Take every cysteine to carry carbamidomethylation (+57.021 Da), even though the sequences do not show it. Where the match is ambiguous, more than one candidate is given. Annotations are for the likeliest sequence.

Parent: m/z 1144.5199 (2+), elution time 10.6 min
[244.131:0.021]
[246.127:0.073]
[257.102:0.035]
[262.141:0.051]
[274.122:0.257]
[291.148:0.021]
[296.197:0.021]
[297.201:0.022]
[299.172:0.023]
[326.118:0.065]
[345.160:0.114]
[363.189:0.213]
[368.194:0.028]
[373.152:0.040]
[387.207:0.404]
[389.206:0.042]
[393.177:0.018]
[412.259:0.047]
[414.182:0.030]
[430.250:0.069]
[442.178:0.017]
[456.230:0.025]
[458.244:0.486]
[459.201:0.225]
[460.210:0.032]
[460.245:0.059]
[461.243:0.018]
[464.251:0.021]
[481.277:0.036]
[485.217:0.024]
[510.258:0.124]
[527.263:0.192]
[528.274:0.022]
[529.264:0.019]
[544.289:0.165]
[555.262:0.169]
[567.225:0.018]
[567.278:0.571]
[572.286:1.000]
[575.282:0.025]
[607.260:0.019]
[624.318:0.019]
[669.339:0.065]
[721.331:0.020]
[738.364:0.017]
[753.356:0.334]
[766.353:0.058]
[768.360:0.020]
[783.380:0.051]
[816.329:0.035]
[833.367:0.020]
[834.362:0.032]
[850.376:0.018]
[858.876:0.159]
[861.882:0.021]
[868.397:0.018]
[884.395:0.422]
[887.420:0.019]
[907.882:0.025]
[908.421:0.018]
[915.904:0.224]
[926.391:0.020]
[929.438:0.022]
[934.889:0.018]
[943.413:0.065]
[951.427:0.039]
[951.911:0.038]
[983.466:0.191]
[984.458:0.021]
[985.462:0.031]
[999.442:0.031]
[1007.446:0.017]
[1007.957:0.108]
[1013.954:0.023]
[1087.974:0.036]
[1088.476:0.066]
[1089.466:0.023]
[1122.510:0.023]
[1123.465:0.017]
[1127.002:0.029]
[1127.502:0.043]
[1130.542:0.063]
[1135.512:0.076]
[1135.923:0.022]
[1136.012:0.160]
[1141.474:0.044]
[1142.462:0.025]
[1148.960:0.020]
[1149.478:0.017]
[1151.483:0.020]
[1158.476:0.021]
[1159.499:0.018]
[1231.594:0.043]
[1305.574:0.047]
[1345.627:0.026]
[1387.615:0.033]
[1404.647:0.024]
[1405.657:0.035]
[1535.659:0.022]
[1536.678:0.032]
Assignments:
262.141: y2
363.189: y3
510.258: y4
567.278: y5
753.356: y6
884.395: y7
983.466: y8
1130.542: y9
1231.594: y10
1345.627: y11
858.876: y14^2
915.904: y15^2
951.427: y16^2
1007.957: y17^2
1087.974: y18^2
274.122: b2
387.207: b3
458.244: b4
572.286: b5
669.339: b6
783.380: b7
943.413: b8
1305.574: b11
1404.647: b12
1535.659: b13
244.131: y2-H2O
850.376: y14-NH3^2
999.442: y17-NH3^2
555.262: b5-NH3
766.353: b7-NH3
926.391: b8-NH3
1141.474: b10-NH3
1387.615: b12-NH3
246.127: a2
430.250: a4
544.289: a5
1135.512: precursor-H2O^2
1136.012: precursor-NH3^2
299.172: int LAN
345.160: int CLA
459.201: int CLAN
1088.476: y18^2 iso1
1405.657: b12 iso1
Top candidate: ICLANPNCNTFVMWGFTDK (very high, 99%)
Chemical formula: C101H150N26O29S3; Calculated monoisotopic mass: 2287.0224 Da; Precursor mass error: +1.2 ppm; Intensity explained: 80%; Cleavages seen: 17 of 18; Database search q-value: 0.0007; Source protein: Endo-1,4-beta-xylanase Z (xynZ, P10478); Organism: Acetivibrio thermocellus; Neutral mass: 2287.025 Da

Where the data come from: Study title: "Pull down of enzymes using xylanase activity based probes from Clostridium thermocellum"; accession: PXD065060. Biological source: Acetivibrio thermocellus DSM 2360. Conditions of this sample: strain: DSM 2360; material: secretome; medium: MTC medium with cellobiose. enzyme=trypsin. The spectra were recorded on timsTOF HT.